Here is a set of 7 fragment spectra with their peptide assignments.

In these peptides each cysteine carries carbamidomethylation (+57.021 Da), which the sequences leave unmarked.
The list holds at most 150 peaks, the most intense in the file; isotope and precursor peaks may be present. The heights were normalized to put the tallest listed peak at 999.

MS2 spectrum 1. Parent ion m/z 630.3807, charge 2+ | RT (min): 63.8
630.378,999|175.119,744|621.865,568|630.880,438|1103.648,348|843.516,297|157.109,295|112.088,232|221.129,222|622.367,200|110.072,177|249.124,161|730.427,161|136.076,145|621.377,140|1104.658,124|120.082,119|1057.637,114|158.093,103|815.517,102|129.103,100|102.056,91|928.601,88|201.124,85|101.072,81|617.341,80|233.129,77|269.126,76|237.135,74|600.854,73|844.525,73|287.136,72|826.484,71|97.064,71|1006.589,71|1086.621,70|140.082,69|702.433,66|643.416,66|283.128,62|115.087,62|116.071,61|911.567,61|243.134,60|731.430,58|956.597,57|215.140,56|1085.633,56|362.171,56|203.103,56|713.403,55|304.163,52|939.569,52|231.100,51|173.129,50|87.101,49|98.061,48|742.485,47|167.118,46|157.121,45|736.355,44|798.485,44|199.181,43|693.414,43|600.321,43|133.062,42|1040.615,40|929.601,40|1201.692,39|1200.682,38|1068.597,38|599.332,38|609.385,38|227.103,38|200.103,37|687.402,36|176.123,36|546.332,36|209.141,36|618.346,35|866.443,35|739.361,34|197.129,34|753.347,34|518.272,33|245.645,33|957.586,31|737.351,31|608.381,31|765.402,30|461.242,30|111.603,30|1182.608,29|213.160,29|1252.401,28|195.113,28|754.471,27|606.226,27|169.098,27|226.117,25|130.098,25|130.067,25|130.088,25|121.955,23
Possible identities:
#1 RPYTVILIER	confident, 99%
Annotation:
ion	m/z
y1 +R	175.119
y2 +E	304.163
y5 +ILI	643.416
y6 +V	742.485
y8 +YT	1006.589
y9 +P	1103.648
b4	518.272
b5 +V	617.341
b6 +I	730.427
b7 +L	843.516
b8 +I	956.597
b9 +E	1085.633
y1-H2O	157.109
y1-NH3	158.093
y2-NH3	287.136
y9-NH3	1086.621
b2-NH3	237.135
b5-H2O	599.332
b5-NH3	600.321
b6-NH3	713.403
b7-NH3	826.484
b8-NH3	939.569
a6	702.433
a7	815.517
a8	928.601
a9	1057.637
precursor-H2O++	621.377
precursor-NH3++	621.865
precursor++	630.378
int TV-CO	173.129
int TV	201.124
int VI	213.160
int IE-CO	215.140
int IE	243.134
int PYT	362.171
int PYTV	461.242
E immonium	102.056
R-NH3 immonium	112.088
Y immonium	136.076
y1 isotope	176.123
b5 isotope	618.346
precursor-NH3++ isotope	622.367
precursor++ isotope	630.880
b6 isotope	731.430
b7 isotope	844.525
a8 isotope	929.601
y9 isotope	1104.658

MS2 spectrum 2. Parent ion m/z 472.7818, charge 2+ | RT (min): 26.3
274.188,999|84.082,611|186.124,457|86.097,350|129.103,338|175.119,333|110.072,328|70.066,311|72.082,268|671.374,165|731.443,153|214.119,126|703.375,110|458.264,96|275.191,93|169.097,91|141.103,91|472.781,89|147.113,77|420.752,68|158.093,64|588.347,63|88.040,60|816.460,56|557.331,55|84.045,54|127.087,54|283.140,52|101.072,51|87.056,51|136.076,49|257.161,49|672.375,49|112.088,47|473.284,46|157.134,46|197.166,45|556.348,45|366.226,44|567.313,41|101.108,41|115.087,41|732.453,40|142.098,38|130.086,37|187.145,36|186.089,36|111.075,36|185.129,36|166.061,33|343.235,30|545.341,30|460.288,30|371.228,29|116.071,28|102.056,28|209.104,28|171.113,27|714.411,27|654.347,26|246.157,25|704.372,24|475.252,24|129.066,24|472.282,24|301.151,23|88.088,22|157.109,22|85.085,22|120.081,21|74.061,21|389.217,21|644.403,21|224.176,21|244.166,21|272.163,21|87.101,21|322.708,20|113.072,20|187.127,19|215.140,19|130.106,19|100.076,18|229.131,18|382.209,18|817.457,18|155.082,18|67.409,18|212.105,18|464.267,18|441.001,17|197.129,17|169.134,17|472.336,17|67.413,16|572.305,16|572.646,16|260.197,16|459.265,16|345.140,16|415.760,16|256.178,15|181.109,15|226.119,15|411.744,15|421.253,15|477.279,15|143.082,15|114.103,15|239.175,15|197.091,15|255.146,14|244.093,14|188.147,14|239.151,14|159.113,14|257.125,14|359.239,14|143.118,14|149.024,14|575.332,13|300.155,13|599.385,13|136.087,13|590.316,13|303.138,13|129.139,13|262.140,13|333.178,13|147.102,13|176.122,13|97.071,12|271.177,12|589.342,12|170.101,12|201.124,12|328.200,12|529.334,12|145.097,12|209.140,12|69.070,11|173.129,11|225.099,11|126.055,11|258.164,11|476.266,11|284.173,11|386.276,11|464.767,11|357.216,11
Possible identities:
#1 KLDQTIAR	confident, 99%
Annotation:
ion	m/z
y1 +R	175.119
y2 +A	246.157
y3 +I	359.239
y4 +T	460.288
y5 +Q	588.347
y6 +D	703.375
y7 +L	816.460
b3 +KLD	357.216
y1-H2O	157.109
y1-NH3	158.093
y2-NH3	229.131
b2-H2O	224.176
a1	101.108
precursor-NH3++	464.267
precursor++	472.781
T immonium	74.061
Q-NH3 immonium	84.045
K-NH3 immonium	84.082
L/I immonium	86.097
D immonium	88.040
Q immonium	101.072
R-NH3 immonium	112.088
K-NH3 immonium isotope	85.085
L/I immonium isotope	87.101
y1 isotope	176.122
precursor-NH3++ isotope	464.767
precursor++ isotope	473.284
y7 isotope	817.457

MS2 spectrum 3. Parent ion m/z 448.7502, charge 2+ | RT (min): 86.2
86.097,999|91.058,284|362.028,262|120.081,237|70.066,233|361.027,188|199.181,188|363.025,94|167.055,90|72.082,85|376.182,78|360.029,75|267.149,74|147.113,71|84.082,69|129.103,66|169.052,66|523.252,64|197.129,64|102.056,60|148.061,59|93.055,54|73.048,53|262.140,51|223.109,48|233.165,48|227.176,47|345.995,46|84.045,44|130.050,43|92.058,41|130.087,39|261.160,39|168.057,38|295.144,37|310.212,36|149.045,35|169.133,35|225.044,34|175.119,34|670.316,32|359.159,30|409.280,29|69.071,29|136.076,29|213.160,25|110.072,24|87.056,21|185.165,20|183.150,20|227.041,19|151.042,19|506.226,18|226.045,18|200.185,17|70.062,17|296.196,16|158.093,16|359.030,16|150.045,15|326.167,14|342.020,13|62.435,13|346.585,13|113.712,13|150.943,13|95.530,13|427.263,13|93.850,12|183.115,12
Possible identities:
#1 ILFFNDK	confident, 99%
Annotation:
ion	m/z
y1 +K	147.113
y2 +D	262.140
y3 +N	376.182
y4 +F	523.252
y5 +F	670.316
b2 +IL	227.176
y1-H2O	129.103
y1-NH3	130.087
y3-NH3	359.159
y4-NH3	506.226
a2	199.181
K-NH3 immonium	84.082
L/I immonium	86.097
N immonium	87.056
F immonium	120.081
a2 isotope	200.185

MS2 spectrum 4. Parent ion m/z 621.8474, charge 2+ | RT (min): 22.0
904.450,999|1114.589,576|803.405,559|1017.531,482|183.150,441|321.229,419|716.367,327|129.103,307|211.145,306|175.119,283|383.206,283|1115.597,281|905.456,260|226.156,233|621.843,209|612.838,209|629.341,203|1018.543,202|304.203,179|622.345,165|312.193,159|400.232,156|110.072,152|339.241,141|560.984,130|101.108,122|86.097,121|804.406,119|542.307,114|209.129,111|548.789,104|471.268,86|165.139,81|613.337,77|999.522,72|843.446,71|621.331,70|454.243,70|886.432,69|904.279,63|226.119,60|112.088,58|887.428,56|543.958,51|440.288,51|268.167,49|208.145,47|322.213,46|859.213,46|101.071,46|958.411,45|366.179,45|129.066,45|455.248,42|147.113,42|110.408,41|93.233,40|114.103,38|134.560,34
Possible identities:
#1 KPLTSSSAAPQR	probable, 90%
Annotation:
ion	m/z
y1 +R	175.119
y3 +PQ	400.232
y4 +A	471.268
y5 +A	542.307
y6 +S	629.341
y7 +S	716.367
y8 +S	803.405
y9 +T	904.450
y10 +L	1017.531
y11 +P	1114.589
b2 +KP	226.156
b3 +L	339.241
b4 +T	440.288
y3-NH3	383.206
y4-NH3	454.243
y9-H2O	886.432
y10-H2O	999.522
y11-H2O++	548.789
b2-H2O	208.145
b2-NH3	209.129
b3-H2O	321.229
b3-NH3	322.213
a1	101.108
precursor-H2O++	612.838
precursor++	621.843
int PL-CO	183.150
int PL	211.145
int PQ	226.119
int PLT	312.193
L/I immonium	86.097
Q immonium	101.071
R-NH3 immonium	112.088
y4-NH3 isotope	455.248
precursor-H2O++ isotope	613.337
precursor++ isotope	622.345
y8 isotope	804.406
y9-H2O isotope	887.428
y9 isotope	905.456
y10 isotope	1018.543
y11 isotope	1115.597

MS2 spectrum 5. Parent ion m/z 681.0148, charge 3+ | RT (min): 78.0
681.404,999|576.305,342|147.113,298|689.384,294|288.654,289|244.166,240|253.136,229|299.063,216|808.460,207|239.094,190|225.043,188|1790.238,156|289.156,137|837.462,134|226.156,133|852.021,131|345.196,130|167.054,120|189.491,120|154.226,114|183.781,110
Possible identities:
#1 RPHNAIFVNFEDEEVPK	probable, 90%
Annotation:
ion	m/z
y1 +K	147.113
y2 +P	244.166
b4++	253.136
b5 +A	576.305
b5++	288.654
b6 +I	689.384
b6++	345.196
y2-H2O	226.156
b5++ isotope	289.156

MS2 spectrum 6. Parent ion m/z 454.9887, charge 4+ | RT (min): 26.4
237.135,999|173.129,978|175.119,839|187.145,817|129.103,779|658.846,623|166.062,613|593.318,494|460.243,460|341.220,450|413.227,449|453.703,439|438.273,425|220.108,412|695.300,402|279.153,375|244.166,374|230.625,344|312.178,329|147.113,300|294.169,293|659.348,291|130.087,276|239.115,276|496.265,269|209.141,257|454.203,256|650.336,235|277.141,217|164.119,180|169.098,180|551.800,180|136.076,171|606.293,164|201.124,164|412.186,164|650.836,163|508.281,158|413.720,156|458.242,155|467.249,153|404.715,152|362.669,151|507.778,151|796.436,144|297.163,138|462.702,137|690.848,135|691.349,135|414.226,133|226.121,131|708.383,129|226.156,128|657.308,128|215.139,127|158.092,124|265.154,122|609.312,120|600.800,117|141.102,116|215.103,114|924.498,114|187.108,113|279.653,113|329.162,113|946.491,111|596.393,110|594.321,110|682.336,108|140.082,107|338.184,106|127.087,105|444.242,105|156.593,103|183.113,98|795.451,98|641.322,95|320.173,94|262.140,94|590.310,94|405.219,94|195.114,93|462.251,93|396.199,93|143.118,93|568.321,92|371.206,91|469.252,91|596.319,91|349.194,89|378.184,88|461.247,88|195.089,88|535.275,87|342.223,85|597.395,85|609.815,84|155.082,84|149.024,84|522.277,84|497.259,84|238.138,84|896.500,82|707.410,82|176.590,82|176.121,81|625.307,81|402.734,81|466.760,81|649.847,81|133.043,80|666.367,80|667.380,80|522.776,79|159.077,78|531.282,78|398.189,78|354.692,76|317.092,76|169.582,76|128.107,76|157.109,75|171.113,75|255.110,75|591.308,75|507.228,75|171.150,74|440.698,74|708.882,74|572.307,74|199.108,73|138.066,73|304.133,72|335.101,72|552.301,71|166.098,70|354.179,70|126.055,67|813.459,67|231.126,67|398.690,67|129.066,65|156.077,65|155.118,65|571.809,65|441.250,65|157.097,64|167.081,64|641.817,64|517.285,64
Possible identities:
#1 VHTVVDRPQQPM(ox)THR	confident, 99%
Annotation:
ion	m/z
y1 +R	175.119
y2 +H	312.178
y2++	156.593
y3 +T	413.227
y5++ +PM(ox)	329.162
y11++	690.848
b2 +VH	237.135
b3 +T	338.184
y1-H2O	157.109
y1-NH3	158.092
y2-H2O	294.169
y3-NH3	396.199
y4-CH4SO	496.265
y5-CH4SO	593.318
y5-CH4SO++	297.163
y8-CH4SO	946.491
y11-CH4SO++	658.846
y11-NH3++	682.336
b3-H2O	320.173
b8-NH3++	444.242
b9-H2O++	507.778
b10-H2O++	571.809
b10-NH3++	572.307
a2	209.141
int PQQ	354.179
int VDR	371.206
y1 isotope	176.121
b2 isotope	238.138
y3 isotope	414.226
b9-H2O++ isotope	508.281
y5-CH4SO isotope	594.321
y11-CH4SO++ isotope	659.348
y11++ isotope	691.349

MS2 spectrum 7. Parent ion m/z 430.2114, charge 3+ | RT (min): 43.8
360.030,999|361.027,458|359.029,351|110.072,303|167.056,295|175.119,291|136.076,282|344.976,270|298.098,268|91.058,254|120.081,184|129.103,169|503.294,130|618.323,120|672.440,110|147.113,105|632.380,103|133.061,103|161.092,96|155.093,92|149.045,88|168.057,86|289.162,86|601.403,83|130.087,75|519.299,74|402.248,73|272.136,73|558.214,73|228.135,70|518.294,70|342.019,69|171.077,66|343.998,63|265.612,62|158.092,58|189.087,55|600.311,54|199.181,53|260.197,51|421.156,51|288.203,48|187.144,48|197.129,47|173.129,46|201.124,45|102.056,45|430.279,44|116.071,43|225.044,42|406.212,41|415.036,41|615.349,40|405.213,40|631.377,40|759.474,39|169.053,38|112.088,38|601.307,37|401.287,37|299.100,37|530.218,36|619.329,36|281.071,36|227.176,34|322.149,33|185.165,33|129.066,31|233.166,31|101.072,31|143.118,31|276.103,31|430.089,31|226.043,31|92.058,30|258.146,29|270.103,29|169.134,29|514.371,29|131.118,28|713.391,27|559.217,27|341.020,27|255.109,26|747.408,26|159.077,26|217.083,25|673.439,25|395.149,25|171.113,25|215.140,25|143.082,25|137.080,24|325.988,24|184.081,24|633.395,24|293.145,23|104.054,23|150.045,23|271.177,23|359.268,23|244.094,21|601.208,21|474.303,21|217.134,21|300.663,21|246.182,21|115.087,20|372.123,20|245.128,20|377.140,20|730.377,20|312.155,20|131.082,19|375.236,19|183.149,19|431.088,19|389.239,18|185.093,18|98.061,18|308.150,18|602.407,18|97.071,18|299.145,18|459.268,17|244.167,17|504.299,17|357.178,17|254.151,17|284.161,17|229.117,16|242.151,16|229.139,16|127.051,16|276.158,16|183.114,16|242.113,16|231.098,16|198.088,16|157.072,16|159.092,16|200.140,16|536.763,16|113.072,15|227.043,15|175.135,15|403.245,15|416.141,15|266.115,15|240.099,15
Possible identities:
#1 HCPYLDTINR	confident, 99%
Annotation:
ion	m/z
y1 +R	175.119
y2 +N	289.162
y3 +I	402.248
y4 +T	503.294
y5 +D	618.323
b2 +HC	298.098
b3 +P	395.149
b4 +Y	558.214
y1-NH3	158.092
y2-NH3	272.136
y5-H2O	600.311
y5-H2O++	300.663
y6-H2O	713.391
b3-H2O	377.140
a2	270.103
a4	530.218
int CPY	421.156
H immonium	110.072
R-NH3 immonium	112.088
Y immonium	136.076
Y immonium isotope	137.080
b2 isotope	299.100
y4 isotope	504.299
b4 isotope	559.217
y5 isotope	619.329

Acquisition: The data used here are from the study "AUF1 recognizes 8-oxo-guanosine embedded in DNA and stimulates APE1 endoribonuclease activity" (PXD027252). The biological material was derived from Homo sapiens. Sample details: treatment: bait: dsDNA with 8-oxo-riboG. Digestion of the proteins employed trypsin. Mass spectrometer: Q Exactive. Fragmentation method: HCD.